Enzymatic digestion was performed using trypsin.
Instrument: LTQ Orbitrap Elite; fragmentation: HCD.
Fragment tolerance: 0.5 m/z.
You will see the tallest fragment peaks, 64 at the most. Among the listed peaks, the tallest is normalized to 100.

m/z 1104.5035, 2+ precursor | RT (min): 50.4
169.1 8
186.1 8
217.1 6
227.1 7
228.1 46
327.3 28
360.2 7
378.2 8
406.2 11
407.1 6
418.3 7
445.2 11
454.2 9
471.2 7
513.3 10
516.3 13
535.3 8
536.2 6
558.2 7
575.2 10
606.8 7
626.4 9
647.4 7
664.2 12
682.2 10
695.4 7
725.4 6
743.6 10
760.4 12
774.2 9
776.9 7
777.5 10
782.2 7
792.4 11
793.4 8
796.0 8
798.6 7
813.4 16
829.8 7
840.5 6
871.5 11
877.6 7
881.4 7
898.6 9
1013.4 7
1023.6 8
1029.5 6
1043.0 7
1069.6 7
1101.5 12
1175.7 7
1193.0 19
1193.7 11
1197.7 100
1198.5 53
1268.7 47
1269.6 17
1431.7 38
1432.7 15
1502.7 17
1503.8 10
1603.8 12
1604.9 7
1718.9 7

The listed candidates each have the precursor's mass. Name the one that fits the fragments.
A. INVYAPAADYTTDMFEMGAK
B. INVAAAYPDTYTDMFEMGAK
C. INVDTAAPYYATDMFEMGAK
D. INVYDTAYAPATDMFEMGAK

Option D. The b and y ions that match come to 9 for A, 9 for B, 8 for C and 14 for D.

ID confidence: 0.99
Ion assignments: 228.1 -> b2, 327.3 -> b3, 406.2 -> y4, 535.3 -> y5, 682.2 -> y6, 760.4 -> b7-NH3, 777.5 -> b7, 813.4 -> y7, 1029.5 -> y9, 1197.7 -> y11, 1198.5 -> y11 isotope, 1268.7 -> y12, 1269.6 -> y12 isotope, 1431.7 -> y13, 1432.7 -> y13 isotope, 1502.7 -> y14, 1503.8 -> y14 isotope, 1603.8 -> y15, 1604.9 -> y15 isotope, 1718.9 -> y16